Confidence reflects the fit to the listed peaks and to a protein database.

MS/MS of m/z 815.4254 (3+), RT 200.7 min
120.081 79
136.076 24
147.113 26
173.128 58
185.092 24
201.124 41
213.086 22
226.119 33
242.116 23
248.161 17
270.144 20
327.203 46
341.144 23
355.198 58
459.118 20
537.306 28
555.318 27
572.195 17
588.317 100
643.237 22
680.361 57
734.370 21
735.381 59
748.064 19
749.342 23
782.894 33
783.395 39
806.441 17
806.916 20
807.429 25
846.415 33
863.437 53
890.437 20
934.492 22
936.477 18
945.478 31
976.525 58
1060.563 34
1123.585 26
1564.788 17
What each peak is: 120.08 (immonium F), 147.11 (y1), 173.13 (a2), 185.09 (internal-PS), 201.12 (b2), 213.09 (internal-PD), 226.12 (internal-PQ), 242.12 (internal-PSG), 248.16 (y2), 341.14 (internal-PQD), 355.20 (internal-IPSG), 537.31 (b6-18), 555.32 (b6), 588.32 (y5), 734.37 (y12(2+)), 735.38 (y6), 782.89 (y13(2+)), 783.40 (y13(2+) iso1), 846.42 (y7-17), 863.44 (y7), 936.48 (y16-18(2+)), 945.48 (y16(2+)), 976.53 (y8), 1123.59 (y9), 1564.79 (y13)
Suggested sequence: SIPSGIPDLPQDTFIQFPGWTK - firm, 99%
Theoretical neutral mass: 2443.2424 Da
Matched intensity: 71%
Organism: Homo sapiens
Order not shown by the fragments: S1-I2, P3-I6, P7-L9, Q11-T13, P18-W20

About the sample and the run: In terms of species, the sample is from Homo sapiens. The sample: material: prostate tissue, FFPE radical prostatectomy; extract: whole cell protein extract, FASP digest; method: super-SILAC spike-in, SAX fractionation, Q Exactive. Tandem mass spectra were obtained by HCD.